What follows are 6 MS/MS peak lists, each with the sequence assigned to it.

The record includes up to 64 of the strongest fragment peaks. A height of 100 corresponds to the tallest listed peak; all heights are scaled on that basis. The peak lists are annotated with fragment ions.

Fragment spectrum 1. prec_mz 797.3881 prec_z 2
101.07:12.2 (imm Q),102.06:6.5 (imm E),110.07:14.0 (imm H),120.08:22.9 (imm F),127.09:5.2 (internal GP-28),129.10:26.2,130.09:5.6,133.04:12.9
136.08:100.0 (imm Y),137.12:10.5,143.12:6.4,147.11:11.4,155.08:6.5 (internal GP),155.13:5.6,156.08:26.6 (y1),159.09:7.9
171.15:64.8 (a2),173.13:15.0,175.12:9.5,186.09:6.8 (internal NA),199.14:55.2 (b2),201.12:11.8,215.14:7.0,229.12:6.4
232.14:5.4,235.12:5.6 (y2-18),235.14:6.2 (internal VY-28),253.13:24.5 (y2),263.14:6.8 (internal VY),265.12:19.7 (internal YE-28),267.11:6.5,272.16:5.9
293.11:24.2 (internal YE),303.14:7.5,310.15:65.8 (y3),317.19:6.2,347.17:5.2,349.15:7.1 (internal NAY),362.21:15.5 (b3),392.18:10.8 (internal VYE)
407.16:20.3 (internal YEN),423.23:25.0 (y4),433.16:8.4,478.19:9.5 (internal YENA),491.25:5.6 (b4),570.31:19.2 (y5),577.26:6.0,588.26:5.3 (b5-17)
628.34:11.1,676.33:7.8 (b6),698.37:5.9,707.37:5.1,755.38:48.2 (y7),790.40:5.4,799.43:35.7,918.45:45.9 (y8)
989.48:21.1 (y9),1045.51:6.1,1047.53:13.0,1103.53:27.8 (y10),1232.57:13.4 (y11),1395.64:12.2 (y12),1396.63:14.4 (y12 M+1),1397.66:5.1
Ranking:
1) VVYENAYGQFIGPH (confidence 99%)
Residues whose order the peaks leave open: G8-Q9

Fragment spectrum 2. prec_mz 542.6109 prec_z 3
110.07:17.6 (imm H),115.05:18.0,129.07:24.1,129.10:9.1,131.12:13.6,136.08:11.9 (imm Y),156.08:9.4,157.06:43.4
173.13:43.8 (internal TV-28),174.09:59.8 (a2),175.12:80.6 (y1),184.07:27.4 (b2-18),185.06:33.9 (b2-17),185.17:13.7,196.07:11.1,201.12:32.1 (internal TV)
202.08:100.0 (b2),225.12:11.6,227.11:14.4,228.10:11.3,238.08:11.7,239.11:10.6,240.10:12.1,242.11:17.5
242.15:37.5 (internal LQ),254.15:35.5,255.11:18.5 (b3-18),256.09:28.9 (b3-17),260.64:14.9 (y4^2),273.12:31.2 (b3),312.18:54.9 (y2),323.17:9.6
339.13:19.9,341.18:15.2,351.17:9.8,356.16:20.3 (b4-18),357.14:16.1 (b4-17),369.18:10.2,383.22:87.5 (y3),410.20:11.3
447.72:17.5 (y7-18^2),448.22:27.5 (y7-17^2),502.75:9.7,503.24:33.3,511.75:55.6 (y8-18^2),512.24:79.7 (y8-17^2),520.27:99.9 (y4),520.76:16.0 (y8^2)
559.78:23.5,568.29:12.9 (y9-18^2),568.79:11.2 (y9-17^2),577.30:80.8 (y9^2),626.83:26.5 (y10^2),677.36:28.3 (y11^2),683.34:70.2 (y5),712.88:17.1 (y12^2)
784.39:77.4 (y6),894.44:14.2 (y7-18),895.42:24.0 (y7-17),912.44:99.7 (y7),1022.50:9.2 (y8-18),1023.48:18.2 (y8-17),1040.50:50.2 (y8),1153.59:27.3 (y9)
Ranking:
1) NSATVLQQTYHAHR (confidence 99%)
Residues whose order the peaks leave open: N1-S2

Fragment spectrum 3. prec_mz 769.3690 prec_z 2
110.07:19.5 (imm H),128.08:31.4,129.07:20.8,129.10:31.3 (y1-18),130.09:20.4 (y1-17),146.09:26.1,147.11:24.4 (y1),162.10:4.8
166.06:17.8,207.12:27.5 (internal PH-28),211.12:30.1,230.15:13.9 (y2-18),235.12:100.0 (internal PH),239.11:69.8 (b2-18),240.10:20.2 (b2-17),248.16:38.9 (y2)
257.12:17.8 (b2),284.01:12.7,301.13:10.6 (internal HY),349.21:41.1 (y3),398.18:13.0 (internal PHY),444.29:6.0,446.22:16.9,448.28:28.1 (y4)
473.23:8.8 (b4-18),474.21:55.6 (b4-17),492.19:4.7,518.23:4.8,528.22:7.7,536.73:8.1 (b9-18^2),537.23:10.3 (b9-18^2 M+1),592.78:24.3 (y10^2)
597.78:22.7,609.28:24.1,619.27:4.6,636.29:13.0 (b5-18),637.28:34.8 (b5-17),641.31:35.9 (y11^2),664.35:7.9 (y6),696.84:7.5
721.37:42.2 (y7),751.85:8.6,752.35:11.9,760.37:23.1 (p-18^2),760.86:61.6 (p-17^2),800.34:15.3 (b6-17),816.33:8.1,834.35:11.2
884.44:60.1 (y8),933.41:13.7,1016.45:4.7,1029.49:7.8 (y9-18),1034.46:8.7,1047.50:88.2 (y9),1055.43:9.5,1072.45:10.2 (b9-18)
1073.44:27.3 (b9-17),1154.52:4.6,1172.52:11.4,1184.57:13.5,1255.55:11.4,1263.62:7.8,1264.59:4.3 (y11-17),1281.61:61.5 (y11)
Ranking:
1) QQPHYYGSEVTTK (confidence 99%)
Residues whose order the peaks leave open: S8-E9

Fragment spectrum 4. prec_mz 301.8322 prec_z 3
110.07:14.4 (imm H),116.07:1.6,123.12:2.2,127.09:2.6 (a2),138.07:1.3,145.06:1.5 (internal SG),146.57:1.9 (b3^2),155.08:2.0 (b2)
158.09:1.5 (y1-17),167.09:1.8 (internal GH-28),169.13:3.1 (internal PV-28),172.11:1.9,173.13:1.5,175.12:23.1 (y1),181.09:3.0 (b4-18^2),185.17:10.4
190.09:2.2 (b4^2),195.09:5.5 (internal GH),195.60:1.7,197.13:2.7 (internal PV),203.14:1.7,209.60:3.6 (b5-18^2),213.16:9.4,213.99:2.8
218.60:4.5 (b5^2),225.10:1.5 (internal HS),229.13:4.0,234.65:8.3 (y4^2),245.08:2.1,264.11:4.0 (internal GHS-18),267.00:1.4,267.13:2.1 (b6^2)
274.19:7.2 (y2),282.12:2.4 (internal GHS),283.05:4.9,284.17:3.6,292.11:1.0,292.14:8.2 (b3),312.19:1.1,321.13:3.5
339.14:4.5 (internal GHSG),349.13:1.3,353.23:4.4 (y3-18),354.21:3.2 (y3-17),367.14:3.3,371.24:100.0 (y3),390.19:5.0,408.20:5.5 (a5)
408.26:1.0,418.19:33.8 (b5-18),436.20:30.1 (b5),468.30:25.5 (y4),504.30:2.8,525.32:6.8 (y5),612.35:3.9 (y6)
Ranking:
1) PGHSGPPVR (confidence 99%)
Residues whose order the peaks leave open: P1-G2

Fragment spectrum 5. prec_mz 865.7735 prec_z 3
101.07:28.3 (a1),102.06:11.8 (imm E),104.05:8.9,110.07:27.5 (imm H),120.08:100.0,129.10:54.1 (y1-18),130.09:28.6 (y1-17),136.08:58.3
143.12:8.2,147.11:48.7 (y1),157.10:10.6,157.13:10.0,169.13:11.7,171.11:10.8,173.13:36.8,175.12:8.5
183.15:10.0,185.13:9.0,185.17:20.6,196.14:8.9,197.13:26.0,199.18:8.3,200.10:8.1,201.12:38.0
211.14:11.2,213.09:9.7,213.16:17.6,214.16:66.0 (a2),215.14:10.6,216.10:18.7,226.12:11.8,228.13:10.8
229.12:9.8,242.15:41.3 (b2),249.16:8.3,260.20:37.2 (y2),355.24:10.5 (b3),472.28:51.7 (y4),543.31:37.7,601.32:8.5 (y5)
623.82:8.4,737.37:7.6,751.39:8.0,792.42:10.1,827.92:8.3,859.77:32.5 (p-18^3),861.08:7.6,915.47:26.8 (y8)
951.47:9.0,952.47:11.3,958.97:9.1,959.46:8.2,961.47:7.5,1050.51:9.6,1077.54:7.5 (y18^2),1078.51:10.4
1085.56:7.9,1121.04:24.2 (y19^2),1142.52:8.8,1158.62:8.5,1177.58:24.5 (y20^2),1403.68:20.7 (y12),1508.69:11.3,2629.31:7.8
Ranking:
1) QLLSEIEEHLNC[Carbamidomethyl]TISQVEPDIK (confidence 90%)
Residues whose order the peaks leave open: Q1-L2, E5-L10, N11-I14, S15-V17, P19-D20

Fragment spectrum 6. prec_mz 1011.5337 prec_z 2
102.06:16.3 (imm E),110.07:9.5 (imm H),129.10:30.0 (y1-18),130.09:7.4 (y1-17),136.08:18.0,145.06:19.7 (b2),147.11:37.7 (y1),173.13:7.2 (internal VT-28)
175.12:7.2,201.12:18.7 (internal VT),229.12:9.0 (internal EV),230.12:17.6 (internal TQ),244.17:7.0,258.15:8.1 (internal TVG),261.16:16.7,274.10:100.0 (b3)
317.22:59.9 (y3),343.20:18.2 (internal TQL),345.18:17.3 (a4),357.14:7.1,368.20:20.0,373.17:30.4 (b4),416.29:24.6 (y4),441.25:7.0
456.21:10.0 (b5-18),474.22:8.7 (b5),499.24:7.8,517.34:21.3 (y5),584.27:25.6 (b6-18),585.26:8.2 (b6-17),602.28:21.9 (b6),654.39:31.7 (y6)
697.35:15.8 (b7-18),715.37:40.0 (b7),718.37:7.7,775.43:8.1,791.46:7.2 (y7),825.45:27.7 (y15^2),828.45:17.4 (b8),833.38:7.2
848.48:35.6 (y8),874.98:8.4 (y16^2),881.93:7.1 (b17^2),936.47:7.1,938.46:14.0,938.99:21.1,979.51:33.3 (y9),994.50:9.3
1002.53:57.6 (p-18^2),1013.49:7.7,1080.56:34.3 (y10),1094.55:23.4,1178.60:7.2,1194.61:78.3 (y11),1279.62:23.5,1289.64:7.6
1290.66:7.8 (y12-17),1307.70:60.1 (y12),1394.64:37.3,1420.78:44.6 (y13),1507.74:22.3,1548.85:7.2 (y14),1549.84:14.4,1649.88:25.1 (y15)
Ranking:
1) SGEVTQLLNTMGHHTVGLK (confidence 99%)
Residues whose order the peaks leave open: S1-G2

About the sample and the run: The specimen is from Homo sapiens. Precursor fragmentation: HCD.